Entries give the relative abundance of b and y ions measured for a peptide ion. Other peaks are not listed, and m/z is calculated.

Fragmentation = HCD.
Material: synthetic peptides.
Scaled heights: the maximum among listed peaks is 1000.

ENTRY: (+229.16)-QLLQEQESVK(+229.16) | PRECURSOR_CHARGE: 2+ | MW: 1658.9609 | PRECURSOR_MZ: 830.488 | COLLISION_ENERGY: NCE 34
- mz 358.229 intensity 1000 <b1+>
- mz 376.276 intensity 800 <y1+>
- mz 471.313 intensity 730 <b2+>
- mz 475.344 intensity 200 <y2+>
- mz 562.376 intensity 430 <y3+>
- mz 584.397 intensity 570 <b3+>
- mz 691.419 intensity 200 <y4+>
- mz 712.456 intensity 340 <b4+>
- mz 819.477 intensity 240 <y5+>
- mz 841.498 intensity 260 <b5+>
- mz 948.520 intensity 200 <y6+>
- mz 969.557 intensity 110 <b6+>
- mz 1076.578 intensity 200 <y7+>
- mz 1098.599 intensity 130 <b7+>
- mz 1185.631 intensity 80 <b8+>
- mz 1189.663 intensity 180 <y8+>
- mz 1284.700 intensity 60 <b9+>
- mz 1302.747 intensity 170 <y9+>
$$$$

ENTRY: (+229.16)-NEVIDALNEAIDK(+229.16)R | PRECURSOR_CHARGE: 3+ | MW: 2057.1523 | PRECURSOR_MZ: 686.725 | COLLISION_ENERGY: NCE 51
- mz 175.119 intensity 330 <y1+>
- mz 266.692 intensity 300 <y2++>
- mz 344.213 intensity 350 <b1+>
- mz 416.266 intensity 10 <y5++>
- mz 473.256 intensity 1000 <b2+>
- mz 532.377 intensity 320 <y2+>
- mz 572.324 intensity 550 <b3+>
- mz 647.404 intensity 20 <y3+>
- mz 685.408 intensity 110 <b4+>
- mz 760.488 intensity 10 <y4+>
- mz 800.435 intensity 550 <b5+>
- mz 831.525 intensity 30 <y5+>
- mz 871.472 intensity 120 <b6+>
- mz 984.556 intensity 20 <b7+>
- mz 1074.610 intensity 20 <y7+>
- mz 1258.732 intensity 10 <y9+>
$$$$

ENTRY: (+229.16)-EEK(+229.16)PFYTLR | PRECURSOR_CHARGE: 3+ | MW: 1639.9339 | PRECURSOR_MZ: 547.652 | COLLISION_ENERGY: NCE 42
- mz 175.119 intensity 1000 <y1+>
- mz 288.203 intensity 100 <y2+>
- mz 359.213 intensity 220 <b1+>
- mz 389.251 intensity 70 <y3+>
- mz 423.260 intensity 490 <b3++>
- mz 471.787 intensity 60 <b4++>
- mz 488.255 intensity 210 <b2+>
- mz 545.321 intensity 550 <b5++>
- mz 552.314 intensity 70 <y4+>
- mz 577.350 intensity 100 <y7++>
- mz 626.853 intensity 260 <b6++>
- mz 641.871 intensity 80 <y8++>
- mz 677.376 intensity 120 <b7++>
- mz 699.382 intensity 40 <y5+>
- mz 733.918 intensity 80 <b8++>
- mz 796.435 intensity 210 <y6+>
$$$$

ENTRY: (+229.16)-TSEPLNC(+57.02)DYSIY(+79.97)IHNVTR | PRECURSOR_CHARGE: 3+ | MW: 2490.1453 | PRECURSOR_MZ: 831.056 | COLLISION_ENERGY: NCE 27
- mz 175.119 intensity 300 <y1+>
- mz 276.167 intensity 210 <y2+>
- mz 313.672 intensity 200 <y5++>
- mz 375.235 intensity 180 <y3+>
- mz 489.278 intensity 380 <y4+>
- mz 491.729 intensity 520 <y7++>
- mz 547.292 intensity 1000 <b3+>
- mz 548.271 intensity 460 <y8++>
- mz 591.787 intensity 660 <y9++>
- mz 626.337 intensity 510 <y5+>
- mz 673.319 intensity 390 <y10++>
- mz 730.832 intensity 280 <y11++>
- mz 739.421 intensity 300 <y6+>
- mz 757.429 intensity 700 <b5+>
- mz 871.472 intensity 560 <b6+>
- mz 982.451 intensity 850 <y7+>
- mz 1095.535 intensity 400 <y8+>
- mz 1146.530 intensity 710 <b8+>
- mz 1159.024 intensity 160 <b17++>
- mz 1182.567 intensity 700 <y9+>
- mz 1309.593 intensity 300 <b9+>
- mz 1396.625 intensity 250 <b10+>
$$$$

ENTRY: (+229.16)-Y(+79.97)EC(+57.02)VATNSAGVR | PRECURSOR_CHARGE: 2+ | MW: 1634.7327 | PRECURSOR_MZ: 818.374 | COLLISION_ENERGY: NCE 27
- mz 175.119 intensity 1000 <y1+>
- mz 274.187 intensity 170 <y2+>
- mz 331.209 intensity 290 <y3+>
- mz 402.246 intensity 240 <y4+>
- mz 473.200 intensity 350 <b1+>
- mz 489.278 intensity 300 <y5+>
- mz 602.242 intensity 320 <b2+>
- mz 603.321 intensity 220 <y6+>
- mz 704.369 intensity 360 <y7+>
- mz 762.273 intensity 130 <b3+>
- mz 775.406 intensity 430 <y8+>
- mz 861.342 intensity 340 <b4+>
- mz 874.474 intensity 170 <y9+>
- mz 932.379 intensity 380 <b5+>
- mz 1034.505 intensity 370 <y10+>
- mz 1147.469 intensity 180 <b7+>
- mz 1163.547 intensity 160 <y11+>
- mz 1362.560 intensity 190 <b10+>
- mz 1461.628 intensity 180 <b11+>
$$$$

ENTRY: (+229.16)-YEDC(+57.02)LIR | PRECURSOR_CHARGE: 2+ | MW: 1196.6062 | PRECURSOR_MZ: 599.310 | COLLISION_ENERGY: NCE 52
- mz 175.119 intensity 970 <y1+>
- mz 288.203 intensity 110 <y2+>
- mz 393.234 intensity 350 <b1+>
- mz 401.287 intensity 40 <y3+>
- mz 522.276 intensity 390 <b2+>
- mz 561.318 intensity 240 <y4+>
- mz 637.303 intensity 1000 <b3+>
- mz 676.345 intensity 40 <y5+>
- mz 797.334 intensity 110 <b4+>
$$$$

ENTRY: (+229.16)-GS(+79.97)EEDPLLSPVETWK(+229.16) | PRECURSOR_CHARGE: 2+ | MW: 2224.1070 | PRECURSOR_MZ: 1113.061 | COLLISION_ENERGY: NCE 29
- mz 287.192 intensity 70 <b1+>
- mz 376.276 intensity 380 <y1+>
- mz 454.190 intensity 70 <b2+>
- mz 562.355 intensity 160 <y2+>
- mz 583.233 intensity 50 <b3+>
- mz 663.403 intensity 200 <y3+>
- mz 712.275 intensity 160 <b4+>
- mz 792.445 intensity 130 <y4+>
- mz 827.302 intensity 1000 <b5+>
- mz 988.567 intensity 500 <y6+>
- mz 1037.439 intensity 110 <b7+>
- mz 1075.599 intensity 470 <y7+>
- mz 1150.523 intensity 200 <b8+>
- mz 1188.683 intensity 170 <y8+>
- mz 1237.555 intensity 60 <b9+>
- mz 1398.819 intensity 940 <y10+>
- mz 1513.846 intensity 100 <y11+>
$$$$

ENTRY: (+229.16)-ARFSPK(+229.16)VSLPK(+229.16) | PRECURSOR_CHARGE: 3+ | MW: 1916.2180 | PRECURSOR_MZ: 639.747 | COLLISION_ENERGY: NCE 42
- mz 301.207 intensity 120 <b1+>
- mz 376.276 intensity 570 <y1+>
- mz 457.308 intensity 90 <b2+>
- mz 473.328 intensity 1000 <y2+>
- mz 573.363 intensity 200 <b6++>
- mz 586.413 intensity 60 <y3+>
- mz 613.915 intensity 100 <y7++>
- mz 622.898 intensity 160 <b7++>
- mz 666.414 intensity 270 <b8++>
- mz 673.445 intensity 170 <y4+>
- mz 691.409 intensity 50 <b4+>
- mz 722.956 intensity 150 <b9++>
- mz 730.966 intensity 50 <y9++>
- mz 772.513 intensity 40 <y5+>
- mz 788.462 intensity 60 <b5+>
$$$$